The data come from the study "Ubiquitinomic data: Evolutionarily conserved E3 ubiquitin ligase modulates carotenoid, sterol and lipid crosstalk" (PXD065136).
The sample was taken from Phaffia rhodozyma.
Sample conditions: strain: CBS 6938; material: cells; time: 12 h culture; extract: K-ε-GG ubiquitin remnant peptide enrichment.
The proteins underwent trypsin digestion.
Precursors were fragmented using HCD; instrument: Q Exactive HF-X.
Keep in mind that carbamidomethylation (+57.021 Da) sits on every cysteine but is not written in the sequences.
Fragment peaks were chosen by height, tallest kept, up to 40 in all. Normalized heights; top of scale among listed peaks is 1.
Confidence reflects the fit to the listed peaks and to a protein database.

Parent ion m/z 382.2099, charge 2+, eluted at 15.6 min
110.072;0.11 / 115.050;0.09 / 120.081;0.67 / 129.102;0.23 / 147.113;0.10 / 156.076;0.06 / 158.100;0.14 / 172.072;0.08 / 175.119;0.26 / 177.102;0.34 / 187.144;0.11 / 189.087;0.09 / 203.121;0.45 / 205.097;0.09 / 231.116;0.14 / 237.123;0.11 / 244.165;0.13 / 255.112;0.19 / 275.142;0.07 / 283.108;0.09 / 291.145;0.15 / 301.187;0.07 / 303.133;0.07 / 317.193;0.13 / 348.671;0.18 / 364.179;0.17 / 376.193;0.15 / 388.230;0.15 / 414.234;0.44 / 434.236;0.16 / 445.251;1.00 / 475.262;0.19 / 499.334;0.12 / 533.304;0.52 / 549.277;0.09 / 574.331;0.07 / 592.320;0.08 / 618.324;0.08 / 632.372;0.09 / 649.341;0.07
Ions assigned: 175.119 is y1 +R, 434.236 is y4 +ATS, 533.304 is y5 +V, 632.372 is y6 +V, 231.116 is b2 +MV, 203.121 is a2
Best candidate: MVVATSR [strong]
PTMs: none
Error: -0.7 ppm
Explained intensity: 21%
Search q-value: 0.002
Source protein: C-1-tetrahydrofolate synthase, cytoplasmic (A0A0F7SN47)
Species: Phaffia rhodozyma
Neutral mass: 762.405 Da